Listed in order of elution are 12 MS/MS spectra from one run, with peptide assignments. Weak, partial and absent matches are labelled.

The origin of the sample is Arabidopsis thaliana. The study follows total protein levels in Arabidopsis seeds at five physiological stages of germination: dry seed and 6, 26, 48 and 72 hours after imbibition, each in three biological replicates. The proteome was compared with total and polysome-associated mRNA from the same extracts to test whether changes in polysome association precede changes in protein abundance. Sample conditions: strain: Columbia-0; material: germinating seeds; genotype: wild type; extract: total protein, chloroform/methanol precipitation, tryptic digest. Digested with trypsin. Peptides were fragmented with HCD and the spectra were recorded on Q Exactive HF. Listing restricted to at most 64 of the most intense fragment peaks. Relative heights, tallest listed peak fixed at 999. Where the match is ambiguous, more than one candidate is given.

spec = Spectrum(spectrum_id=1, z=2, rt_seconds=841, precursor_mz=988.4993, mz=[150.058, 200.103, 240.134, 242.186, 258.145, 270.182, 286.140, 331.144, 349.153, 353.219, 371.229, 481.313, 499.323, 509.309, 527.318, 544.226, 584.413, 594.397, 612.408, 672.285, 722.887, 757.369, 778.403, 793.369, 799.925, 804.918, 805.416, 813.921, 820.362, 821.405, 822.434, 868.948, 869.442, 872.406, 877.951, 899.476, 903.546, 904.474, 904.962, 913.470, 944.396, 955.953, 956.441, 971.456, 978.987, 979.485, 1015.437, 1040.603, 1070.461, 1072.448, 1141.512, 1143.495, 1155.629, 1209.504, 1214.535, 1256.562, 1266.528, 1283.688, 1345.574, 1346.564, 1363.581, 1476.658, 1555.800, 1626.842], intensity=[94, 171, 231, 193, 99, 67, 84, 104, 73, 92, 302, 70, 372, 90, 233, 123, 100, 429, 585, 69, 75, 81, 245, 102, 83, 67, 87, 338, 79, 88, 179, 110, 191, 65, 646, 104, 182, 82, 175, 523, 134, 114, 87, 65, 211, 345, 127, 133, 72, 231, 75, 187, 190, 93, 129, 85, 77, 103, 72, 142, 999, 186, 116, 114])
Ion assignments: nothing assigned
Likeliest peptide: none found

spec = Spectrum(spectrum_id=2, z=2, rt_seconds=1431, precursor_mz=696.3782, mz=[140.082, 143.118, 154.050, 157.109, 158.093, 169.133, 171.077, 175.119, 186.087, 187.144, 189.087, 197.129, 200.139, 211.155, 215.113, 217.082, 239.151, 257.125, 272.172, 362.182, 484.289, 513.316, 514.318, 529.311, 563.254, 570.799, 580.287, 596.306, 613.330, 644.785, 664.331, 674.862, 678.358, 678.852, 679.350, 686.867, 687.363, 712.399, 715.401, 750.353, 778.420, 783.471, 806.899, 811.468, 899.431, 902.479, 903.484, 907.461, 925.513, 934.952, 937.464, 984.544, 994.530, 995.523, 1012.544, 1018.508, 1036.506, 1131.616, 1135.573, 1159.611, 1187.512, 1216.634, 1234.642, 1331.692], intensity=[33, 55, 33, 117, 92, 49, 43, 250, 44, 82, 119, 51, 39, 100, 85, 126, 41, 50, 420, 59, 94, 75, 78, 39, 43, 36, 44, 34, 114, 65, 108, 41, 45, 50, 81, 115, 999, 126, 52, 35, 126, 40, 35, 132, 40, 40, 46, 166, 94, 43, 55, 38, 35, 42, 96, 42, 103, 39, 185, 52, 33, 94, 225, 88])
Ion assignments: [(157.109, "y1-H2O"), (158.093, "y1-NH3"), (175.119, "y1"), (215.113, "y2-NH3"), (239.151, "b2-NH3"), (362.182, "y3-NH3"), (484.289, "b4"), (563.254, "y5-NH3"), (580.287, "y5"), (596.306, "b5-NH3"), (613.330, "b5"), (679.350, "y6"), (686.867, "prec-H2O++"), (687.363, "prec-NH3++"), (712.399, "b6"), (778.420, "y7"), (783.471, "a7"), (811.468, "b7"), (907.461, "y8"), (925.513, "b8"), (984.544, "a9"), (994.530, "b9-H2O"), (995.523, "b9-NH3"), (1012.544, "b9"), (1036.506, "y9"), (1131.616, "a10"), (1135.573, "y10"), (1159.611, "b10"), (1216.634, "b11"), (1234.642, "y11")]
Likeliest peptide: RVVEEVVNSFGR as its M+1 isotope
Chance of being right: 99%

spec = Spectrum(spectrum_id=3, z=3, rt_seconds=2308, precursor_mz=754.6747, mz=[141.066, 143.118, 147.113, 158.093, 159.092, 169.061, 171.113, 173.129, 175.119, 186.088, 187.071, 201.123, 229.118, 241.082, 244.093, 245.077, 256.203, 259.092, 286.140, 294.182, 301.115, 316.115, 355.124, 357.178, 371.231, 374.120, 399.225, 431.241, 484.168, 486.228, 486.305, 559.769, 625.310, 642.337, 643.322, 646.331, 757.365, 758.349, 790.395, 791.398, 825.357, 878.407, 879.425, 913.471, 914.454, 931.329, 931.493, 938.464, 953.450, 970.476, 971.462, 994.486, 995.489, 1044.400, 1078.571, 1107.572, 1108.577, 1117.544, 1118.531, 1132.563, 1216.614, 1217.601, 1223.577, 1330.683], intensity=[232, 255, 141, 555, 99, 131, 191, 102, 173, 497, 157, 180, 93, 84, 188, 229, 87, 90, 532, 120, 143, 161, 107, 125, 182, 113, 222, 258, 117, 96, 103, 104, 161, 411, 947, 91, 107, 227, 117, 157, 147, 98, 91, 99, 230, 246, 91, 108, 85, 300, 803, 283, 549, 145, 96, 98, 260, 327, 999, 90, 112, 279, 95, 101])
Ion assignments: [(147.113, "y1"), (158.093, "a2"), (169.061, "b2-NH3"), (186.088, "b2"), (187.071, "int AD"), (241.082, "int EE-H2O"), (244.093, "int EGG"), (245.077, "int DE"), (259.092, "int EE"), (294.182, "y2"), (301.115, "b3"), (316.115, "int ADE"), (357.178, "int GGEL"), (374.120, "int DEE"), (399.225, "int GELV"), (431.241, "y3"), (559.769, "y10++"), (643.322, "y5"), (758.349, "y6"), (931.329, "b9"), (953.450, "y9-H2O"), (971.462, "y9"), (1118.531, "y10"), (1217.601, "y11"), (1330.683, "y12")]
Likeliest peptide: NADEEEGGELVFGGVDPN(+0.98)HFK as its M+1 isotope
Chance of being right: 90%

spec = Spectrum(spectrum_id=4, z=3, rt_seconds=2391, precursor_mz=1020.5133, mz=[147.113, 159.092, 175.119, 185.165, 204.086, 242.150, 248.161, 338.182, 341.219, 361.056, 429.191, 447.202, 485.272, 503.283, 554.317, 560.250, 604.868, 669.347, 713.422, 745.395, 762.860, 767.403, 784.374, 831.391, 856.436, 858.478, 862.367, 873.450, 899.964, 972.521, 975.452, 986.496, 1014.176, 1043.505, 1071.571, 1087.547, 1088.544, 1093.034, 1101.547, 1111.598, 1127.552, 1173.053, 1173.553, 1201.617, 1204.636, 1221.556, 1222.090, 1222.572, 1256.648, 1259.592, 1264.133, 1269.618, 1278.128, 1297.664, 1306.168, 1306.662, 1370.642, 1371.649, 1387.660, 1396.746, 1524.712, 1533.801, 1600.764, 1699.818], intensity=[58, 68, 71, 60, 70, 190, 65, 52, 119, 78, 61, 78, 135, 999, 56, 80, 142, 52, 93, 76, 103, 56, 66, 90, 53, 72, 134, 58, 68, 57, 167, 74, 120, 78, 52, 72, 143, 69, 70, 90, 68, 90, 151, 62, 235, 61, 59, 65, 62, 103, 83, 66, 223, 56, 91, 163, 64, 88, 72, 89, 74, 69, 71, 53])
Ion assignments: [(147.113, "y1"), (159.092, "immonium W"), (242.150, "int QL"), (248.161, "y2"), (429.191, "b4-H2O"), (447.202, "b4"), (485.272, "y5-H2O"), (503.283, "y5"), (713.422, "y7"), (762.860, "y14++"), (767.403, "b14++"), (831.391, "y15++"), (856.436, "b8"), (873.450, "y8"), (899.964, "b16++"), (972.521, "y9"), (1014.176, "prec-NH3+++"), (1043.505, "b19++"), (1087.547, "y10"), (1088.544, "y10 M+1"), (1093.034, "b20++"), (1101.547, "y20++"), (1111.598, "b11"), (1173.053, "b21++"), (1173.553, "b21++ M+1"), (1259.592, "y12"), (1269.618, "b23-NH3++"), (1278.128, "b23++"), (1297.664, "b12"), (1306.168, "y24++"), (1306.662, "y24++ M+1"), (1370.642, "y13-NH3"), (1371.649, "y13-NH3 M+1"), (1387.660, "y13"), (1396.746, "b13"), (1524.712, "y14"), (1533.801, "b14")]
Likeliest peptide: KGC(+57.02)TPAQLALAWVHHQGDDVC(+57.02)PIPGTTK as its M+2 isotope
Chance of being right: 99%

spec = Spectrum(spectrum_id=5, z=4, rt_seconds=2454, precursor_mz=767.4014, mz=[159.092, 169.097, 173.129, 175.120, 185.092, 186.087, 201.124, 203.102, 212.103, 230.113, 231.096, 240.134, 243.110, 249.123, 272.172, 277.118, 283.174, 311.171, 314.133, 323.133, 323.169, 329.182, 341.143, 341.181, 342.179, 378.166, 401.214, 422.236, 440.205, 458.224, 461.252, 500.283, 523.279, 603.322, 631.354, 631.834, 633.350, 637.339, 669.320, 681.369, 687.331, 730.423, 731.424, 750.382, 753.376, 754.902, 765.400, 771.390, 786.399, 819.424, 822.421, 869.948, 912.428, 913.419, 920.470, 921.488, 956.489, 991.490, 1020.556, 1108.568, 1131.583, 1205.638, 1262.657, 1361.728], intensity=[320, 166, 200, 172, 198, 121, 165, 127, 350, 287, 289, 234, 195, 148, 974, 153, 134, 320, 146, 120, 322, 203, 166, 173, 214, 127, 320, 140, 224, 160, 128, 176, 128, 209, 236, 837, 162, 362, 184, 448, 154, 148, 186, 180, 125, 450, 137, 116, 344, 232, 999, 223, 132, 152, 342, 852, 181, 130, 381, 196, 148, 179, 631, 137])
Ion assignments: [(169.097, "int PA"), (173.129, "int TV-CO"), (175.120, "y1"), (185.092, "int TT-H2O"), (186.087, "int GQ"), (201.124, "int TV"), (203.102, "int TT"), (212.103, "b3-H2O"), (230.113, "b3"), (231.096, "int TE"), (240.134, "int PAA"), (243.110, "int GGQ"), (249.123, "int EF-CO"), (272.172, "y2"), (277.118, "int EF"), (311.171, "b4-H2O"), (329.182, "b4"), (341.181, "int PAAT"), (342.179, "int VGGQ"), (378.166, "int TEF"), (401.214, "y3"), (458.224, "b5"), (461.252, "y8++"), (500.283, "y4"), (603.322, "y11++"), (631.834, "y12++"), (637.339, "y5"), (669.320, "b7-H2O"), (681.369, "y13++"), (687.331, "b7"), (754.902, "y14++"), (765.400, "y6"), (786.399, "b8"), (819.424, "y15++"), (822.421, "y7"), (869.948, "y16++"), (920.470, "y17++"), (921.488, "y8"), (1020.556, "y9"), (1108.568, "b12-H2O"), (1131.583, "y10-NH3"), (1205.638, "y11"), (1262.657, "y12"), (1361.728, "y13")]
Likeliest peptide: GATVEQTVPAATVTTEFVGGQVVGQHVEPR as its M+2 isotope
Chance of being right: 99%

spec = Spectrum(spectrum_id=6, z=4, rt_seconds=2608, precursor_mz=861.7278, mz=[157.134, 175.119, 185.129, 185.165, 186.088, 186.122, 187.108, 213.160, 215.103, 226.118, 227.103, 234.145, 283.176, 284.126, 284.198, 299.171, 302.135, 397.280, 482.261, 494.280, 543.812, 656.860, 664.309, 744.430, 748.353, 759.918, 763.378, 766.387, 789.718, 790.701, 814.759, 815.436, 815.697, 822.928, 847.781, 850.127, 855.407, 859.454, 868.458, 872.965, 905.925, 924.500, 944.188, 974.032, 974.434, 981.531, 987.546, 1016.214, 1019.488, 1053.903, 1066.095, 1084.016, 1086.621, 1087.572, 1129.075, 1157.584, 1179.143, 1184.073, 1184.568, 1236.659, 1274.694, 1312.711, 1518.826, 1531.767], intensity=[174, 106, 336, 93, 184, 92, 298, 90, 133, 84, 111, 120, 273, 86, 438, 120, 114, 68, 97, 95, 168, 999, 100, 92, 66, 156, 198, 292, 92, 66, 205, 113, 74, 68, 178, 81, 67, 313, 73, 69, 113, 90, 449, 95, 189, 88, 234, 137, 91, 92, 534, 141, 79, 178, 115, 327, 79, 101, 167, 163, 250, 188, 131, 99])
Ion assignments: [(157.134, "a2"), (175.119, "y1"), (185.129, "b2"), (185.165, "int IV-CO"), (186.122, "int GK"), (187.108, "int DV-CO"), (213.160, "int IV"), (215.103, "int DV"), (227.103, "int EP"), (283.176, "int PGK"), (284.126, "int EPG"), (284.198, "b3"), (397.280, "b4"), (494.280, "y8++"), (543.812, "y9++"), (656.860, "y11++"), (744.430, "y6"), (850.127, "y22+++"), (859.454, "y7"), (944.188, "y25+++"), (987.546, "y8"), (1016.214, "y27+++"), (1053.903, "y28+++"), (1066.095, "b20++"), (1086.621, "y9"), (1179.143, "b22++"), (1274.694, "y22++"), (1312.711, "y11")]
Likeliest peptide: AIVISEPGKPEVLQLRDVADPEVKDDEVLIR as its M+1 isotope
Chance of being right: 90%

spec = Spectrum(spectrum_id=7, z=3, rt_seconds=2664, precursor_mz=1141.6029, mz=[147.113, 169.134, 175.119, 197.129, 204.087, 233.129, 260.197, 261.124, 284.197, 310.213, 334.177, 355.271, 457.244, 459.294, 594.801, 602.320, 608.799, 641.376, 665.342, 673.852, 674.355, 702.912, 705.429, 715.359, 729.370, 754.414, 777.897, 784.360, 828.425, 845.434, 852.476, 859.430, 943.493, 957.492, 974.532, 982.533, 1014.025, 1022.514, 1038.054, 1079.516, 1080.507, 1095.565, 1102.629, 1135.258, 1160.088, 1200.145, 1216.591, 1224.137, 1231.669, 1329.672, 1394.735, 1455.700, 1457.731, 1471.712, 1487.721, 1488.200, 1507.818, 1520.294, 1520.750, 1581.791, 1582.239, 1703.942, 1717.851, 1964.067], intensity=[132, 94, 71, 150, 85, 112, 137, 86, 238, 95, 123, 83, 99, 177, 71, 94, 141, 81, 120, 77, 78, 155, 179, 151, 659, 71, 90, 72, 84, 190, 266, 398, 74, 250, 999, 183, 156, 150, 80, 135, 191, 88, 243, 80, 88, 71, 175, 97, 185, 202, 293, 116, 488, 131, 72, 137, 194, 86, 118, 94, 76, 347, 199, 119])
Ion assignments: [(147.113, "y1"), (169.134, "int PV-CO"), (197.129, "int PV"), (233.129, "int PY-CO"), (260.197, "y2"), (261.124, "int PY"), (284.197, "b3"), (310.213, "int PVL"), (457.244, "int PYPV"), (459.294, "y4"), (602.320, "int PVLYE"), (608.799, "b11++"), (665.342, "b12++"), (705.429, "y6"), (729.370, "b13++"), (754.414, "y13++"), (777.897, "b14++"), (852.476, "y15++"), (859.430, "b15++"), (957.492, "b17++"), (974.532, "y9"), (982.533, "y17++"), (1014.025, "b18++"), (1022.514, "b9"), (1038.054, "y18-NH3++"), (1095.565, "b19++"), (1102.629, "y10"), (1135.258, "prec-NH3+++"), (1160.088, "b20++"), (1200.145, "y21++"), (1216.591, "b11"), (1224.137, "b21++"), (1231.669, "y11"), (1329.672, "b12"), (1394.735, "y12"), (1457.731, "b13"), (1507.818, "y13"), (1703.942, "y15"), (1717.851, "b15"), (1964.067, "y17")]
Likeliest peptide: LGLVEC(+57.02)VNHGHLQPYPVLYEKPGDFVAQIK as its M+2 isotope
Chance of being right: 99%

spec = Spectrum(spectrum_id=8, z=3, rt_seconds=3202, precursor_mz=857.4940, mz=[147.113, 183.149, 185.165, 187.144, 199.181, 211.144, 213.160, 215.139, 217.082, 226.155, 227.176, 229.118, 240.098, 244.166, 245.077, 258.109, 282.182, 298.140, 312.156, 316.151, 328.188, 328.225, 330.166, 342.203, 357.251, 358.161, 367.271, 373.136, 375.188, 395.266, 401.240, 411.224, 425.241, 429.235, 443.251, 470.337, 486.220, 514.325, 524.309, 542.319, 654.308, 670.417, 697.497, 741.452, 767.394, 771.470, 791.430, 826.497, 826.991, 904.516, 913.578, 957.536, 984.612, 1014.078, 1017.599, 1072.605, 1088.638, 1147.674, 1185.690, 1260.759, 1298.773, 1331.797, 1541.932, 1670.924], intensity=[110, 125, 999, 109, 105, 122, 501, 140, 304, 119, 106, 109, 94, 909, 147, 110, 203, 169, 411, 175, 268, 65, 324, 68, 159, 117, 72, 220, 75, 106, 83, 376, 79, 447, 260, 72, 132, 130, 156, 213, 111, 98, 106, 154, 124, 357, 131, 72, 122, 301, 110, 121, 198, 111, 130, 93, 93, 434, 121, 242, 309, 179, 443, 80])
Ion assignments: [(147.113, "y1"), (183.149, "int PL-CO"), (185.165, "a2"), (187.144, "int TL-CO"), (199.181, "int LI-CO"), (211.144, "int PL"), (213.160, "b2"), (215.139, "int TL"), (217.082, "int DT"), (226.155, "y2-H2O"), (227.176, "int LI"), (229.118, "int ID"), (240.098, "int EQ-H2O"), (244.166, "y2"), (245.077, "int DE"), (258.109, "int EQ"), (282.182, "int PLA"), (298.140, "int VDT-H2O"), (312.156, "int DTL-H2O"), (316.151, "int VDT"), (328.188, "b3"), (328.225, "int TLI"), (330.166, "int DTL"), (342.203, "int LID"), (357.251, "y3"), (358.161, "int IDE"), (373.136, "int DEQ"), (395.266, "int PLAI"), (401.240, "a4"), (411.224, "b4-H2O"), (429.235, "b4"), (443.251, "int DTLI"), (470.337, "y4"), (486.220, "int IDEQ"), (514.325, "a5"), (524.309, "b5-H2O"), (542.319, "b5"), (697.497, "y6"), (771.470, "y14++"), (826.497, "y15-H2O++"), (826.991, "y15-NH3++"), (913.578, "y8"), (957.536, "y17++"), (984.612, "y9"), (1014.078, "y18++"), (1147.674, "y10"), (1260.759, "y11"), (1331.797, "y12"), (1541.932, "y14")]
Likeliest peptide: IVDTLIDEQPLAIYATDKVLLPK as its M+2 isotope
Chance of being right: 99%

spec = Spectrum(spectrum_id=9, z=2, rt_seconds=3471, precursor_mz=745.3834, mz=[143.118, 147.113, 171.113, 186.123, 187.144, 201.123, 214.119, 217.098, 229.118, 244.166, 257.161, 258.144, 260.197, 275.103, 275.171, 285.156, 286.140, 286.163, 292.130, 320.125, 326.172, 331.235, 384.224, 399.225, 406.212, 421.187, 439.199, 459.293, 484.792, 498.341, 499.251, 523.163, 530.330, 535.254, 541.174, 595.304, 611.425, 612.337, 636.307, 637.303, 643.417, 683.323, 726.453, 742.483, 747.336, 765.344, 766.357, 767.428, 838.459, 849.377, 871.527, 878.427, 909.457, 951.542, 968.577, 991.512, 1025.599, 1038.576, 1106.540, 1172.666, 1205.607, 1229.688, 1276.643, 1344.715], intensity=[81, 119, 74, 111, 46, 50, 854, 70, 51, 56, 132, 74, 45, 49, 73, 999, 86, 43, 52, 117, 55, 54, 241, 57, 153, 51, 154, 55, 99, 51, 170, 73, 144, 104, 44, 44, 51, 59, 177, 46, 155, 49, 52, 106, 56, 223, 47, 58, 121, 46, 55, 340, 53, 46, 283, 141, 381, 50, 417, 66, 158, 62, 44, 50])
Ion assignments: [(143.118, "int AV-CO"), (147.113, "y1"), (171.113, "int AV"), (186.123, "a2"), (201.123, "int DI-CO"), (214.119, "b2"), (229.118, "int DI"), (257.161, "a3"), (258.144, "y2-NH3"), (275.171, "y2"), (285.156, "b3"), (286.140, "int AVD"), (384.224, "b4"), (399.225, "int LAVD"), (406.212, "y3"), (499.251, "b5"), (535.254, "y4"), (612.337, "b6"), (636.307, "y5"), (747.336, "y6-H2O"), (765.344, "y6"), (878.427, "y7"), (991.512, "y8"), (1106.540, "y9"), (1205.607, "y10"), (1276.643, "y11")]
Likeliest peptide: (+43.01)-GLAVDIIETEMQK
Chance of being right: 90%

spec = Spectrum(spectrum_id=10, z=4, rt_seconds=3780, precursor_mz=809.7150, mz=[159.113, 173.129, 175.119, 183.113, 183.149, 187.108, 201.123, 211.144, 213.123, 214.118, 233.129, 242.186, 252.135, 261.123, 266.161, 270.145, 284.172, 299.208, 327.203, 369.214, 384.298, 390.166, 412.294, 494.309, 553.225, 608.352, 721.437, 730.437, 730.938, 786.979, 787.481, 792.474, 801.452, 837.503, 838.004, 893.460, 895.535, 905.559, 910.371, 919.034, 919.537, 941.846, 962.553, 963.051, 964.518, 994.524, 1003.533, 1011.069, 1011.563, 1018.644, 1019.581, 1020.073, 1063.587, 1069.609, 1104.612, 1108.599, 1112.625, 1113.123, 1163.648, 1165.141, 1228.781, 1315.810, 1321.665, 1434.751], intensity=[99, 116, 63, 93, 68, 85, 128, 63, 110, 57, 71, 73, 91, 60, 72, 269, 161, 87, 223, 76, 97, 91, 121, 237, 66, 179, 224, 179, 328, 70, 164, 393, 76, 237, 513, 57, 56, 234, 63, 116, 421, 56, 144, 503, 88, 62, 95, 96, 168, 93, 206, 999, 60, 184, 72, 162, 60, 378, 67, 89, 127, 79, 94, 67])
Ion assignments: [(242.186, "b2"), (266.161, "y2-H2O"), (284.172, "y2"), (299.208, "b3"), (384.298, "a4"), (390.166, "int PYE"), (412.294, "b4"), (494.309, "y4"), (608.352, "y5"), (721.437, "y6"), (792.474, "y7"), (801.452, "b7"), (905.559, "y8"), (964.518, "b8"), (994.524, "b17-H2O++"), (1003.533, "b17++"), (1018.644, "y9"), (1063.587, "b9"), (1108.599, "b19++"), (1165.141, "b20++"), (1228.781, "y11"), (1315.810, "y12"), (1321.665, "b11"), (1434.751, "b12")]
Likeliest peptide: LKGIPYEYVEEILENKSPLLLALNPIHK as its M+2 isotope
Chance of being right: 99%

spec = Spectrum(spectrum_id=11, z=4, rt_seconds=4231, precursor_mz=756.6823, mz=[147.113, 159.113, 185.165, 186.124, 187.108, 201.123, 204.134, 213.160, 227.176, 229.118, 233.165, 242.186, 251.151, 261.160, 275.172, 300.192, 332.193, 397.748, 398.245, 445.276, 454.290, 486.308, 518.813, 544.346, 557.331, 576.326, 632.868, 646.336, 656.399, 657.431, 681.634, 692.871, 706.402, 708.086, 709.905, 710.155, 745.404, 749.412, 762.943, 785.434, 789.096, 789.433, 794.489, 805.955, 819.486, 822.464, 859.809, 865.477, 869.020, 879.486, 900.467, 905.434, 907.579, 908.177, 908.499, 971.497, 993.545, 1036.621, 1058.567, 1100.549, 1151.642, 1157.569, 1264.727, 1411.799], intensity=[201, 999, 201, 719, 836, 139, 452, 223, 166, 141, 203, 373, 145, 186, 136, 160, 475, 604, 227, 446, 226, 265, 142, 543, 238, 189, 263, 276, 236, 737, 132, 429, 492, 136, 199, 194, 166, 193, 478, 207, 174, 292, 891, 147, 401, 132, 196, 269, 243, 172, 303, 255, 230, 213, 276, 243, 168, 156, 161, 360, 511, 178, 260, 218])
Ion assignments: [(147.113, "y1"), (159.113, "a2"), (185.165, "int VL-CO"), (186.124, "y2-H2O"), (187.108, "b2"), (201.123, "int EV-CO"), (204.134, "y2"), (213.160, "int VL"), (227.176, "int IL"), (229.118, "int EV"), (233.165, "int LF-CO"), (242.186, "int LK"), (251.151, "int IH"), (261.160, "int LF"), (275.172, "y3"), (300.192, "b3"), (332.193, "y4"), (397.748, "y8++"), (445.276, "y5"), (454.290, "y9++"), (518.813, "y10++"), (544.346, "y6"), (557.331, "b5"), (576.326, "y11++"), (632.868, "y12++"), (656.399, "b6"), (657.431, "y7"), (692.871, "b13++"), (706.402, "y13++"), (708.086, "y20+++"), (749.412, "b14++"), (762.943, "y14++"), (785.434, "b7"), (789.096, "b21+++"), (789.433, "y22+++"), (794.489, "y8"), (805.955, "b15++"), (819.486, "y15++"), (822.464, "y23+++"), (859.809, "b23+++"), (865.477, "y24+++"), (869.020, "y16++"), (879.486, "b16++"), (900.467, "b8"), (907.579, "y9"), (908.177, "y25+++"), (971.497, "b9"), (993.545, "b18++"), (1036.621, "y10"), (1100.549, "b10"), (1151.642, "y11"), (1157.569, "b11"), (1264.727, "y12"), (1411.799, "y13")]
Likeliest peptide: SVLKEVEDAEGKVILFIDEIHLVLGAGK as its M+2 isotope
Chance of being right: 99%

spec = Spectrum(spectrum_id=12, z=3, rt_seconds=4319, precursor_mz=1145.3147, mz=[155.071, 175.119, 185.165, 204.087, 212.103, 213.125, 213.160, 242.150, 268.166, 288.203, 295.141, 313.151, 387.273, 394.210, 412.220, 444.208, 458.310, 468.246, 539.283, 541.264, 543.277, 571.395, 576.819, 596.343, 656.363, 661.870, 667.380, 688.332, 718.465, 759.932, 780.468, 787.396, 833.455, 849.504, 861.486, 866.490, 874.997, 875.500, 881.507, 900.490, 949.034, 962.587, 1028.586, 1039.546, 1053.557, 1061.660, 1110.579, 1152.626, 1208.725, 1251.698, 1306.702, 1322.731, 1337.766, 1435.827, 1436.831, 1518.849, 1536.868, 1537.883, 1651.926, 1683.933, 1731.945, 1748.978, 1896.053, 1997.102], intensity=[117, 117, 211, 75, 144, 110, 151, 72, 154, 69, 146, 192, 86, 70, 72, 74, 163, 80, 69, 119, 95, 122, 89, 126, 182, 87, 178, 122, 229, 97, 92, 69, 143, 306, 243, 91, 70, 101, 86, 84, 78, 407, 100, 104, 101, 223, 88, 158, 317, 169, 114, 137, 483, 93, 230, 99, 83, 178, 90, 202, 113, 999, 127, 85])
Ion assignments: [(175.119, "y1"), (185.165, "a2"), (212.103, "int PN"), (213.160, "b2"), (242.150, "int AGI"), (288.203, "y2"), (295.141, "int PNT-H2O"), (313.151, "int PNT"), (387.273, "y3"), (412.220, "int PNTV"), (444.208, "int NTVE"), (458.310, "y4"), (468.246, "b5-H2O"), (539.283, "int PGDVVA"), (541.264, "int PNTVE"), (543.277, "b6"), (571.395, "y5"), (576.819, "b12++"), (656.363, "b7"), (661.870, "b14++"), (688.332, "int PNTVEF"), (718.465, "y6"), (759.932, "b16-H2O++"), (849.504, "y7"), (866.490, "y15-NH3++"), (874.997, "y15++"), (875.500, "y15++ M+1"), (881.507, "b9"), (962.587, "y8"), (1053.557, "b11"), (1061.660, "y9"), (1152.626, "b12"), (1208.725, "y10"), (1251.698, "b13"), (1322.731, "b14"), (1337.766, "y11"), (1435.827, "b15"), (1436.831, "y12"), (1518.849, "b16-H2O"), (1536.868, "b16"), (1537.883, "y13"), (1651.926, "y14"), (1683.933, "b17"), (1731.945, "y15-NH3"), (1748.978, "y15"), (1896.053, "y16"), (1997.102, "y17")]
Likeliest peptide: LVSDAGIKPGDVVALTFPNTVEFVIMFLAVIR as its M+2 isotope
Chance of being right: 99%